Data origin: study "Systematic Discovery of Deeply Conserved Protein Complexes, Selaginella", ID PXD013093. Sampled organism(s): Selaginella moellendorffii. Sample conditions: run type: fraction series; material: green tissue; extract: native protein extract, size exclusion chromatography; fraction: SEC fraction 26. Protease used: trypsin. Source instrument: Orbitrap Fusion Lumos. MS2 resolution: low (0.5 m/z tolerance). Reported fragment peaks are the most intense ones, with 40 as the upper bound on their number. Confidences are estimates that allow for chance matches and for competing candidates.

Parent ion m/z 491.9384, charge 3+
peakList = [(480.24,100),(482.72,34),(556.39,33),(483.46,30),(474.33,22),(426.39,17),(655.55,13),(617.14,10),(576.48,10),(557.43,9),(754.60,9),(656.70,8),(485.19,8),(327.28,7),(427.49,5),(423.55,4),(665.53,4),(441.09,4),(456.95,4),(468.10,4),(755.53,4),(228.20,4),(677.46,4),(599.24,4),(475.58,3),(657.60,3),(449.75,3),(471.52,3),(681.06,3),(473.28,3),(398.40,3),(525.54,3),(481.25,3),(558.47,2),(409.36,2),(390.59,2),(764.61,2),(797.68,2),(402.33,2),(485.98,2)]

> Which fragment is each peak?
402.33 -> y3 +QVR, 576.48 -> y5 +SS, 677.46 -> y6 +T, 426.39 -> y8++ +SS, 617.14 -> y12++, 681.06 -> y13++ +K, 449.75 -> b9++, 327.28 -> a3

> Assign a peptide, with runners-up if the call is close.
1. LKLPNGSSTSSQVR, firm

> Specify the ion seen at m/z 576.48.
It is y5 at m/z 576.48: the last 5 residues (SSQVR), charge 1+.

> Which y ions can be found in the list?
y3, y5, y6, y8, y12 and y13.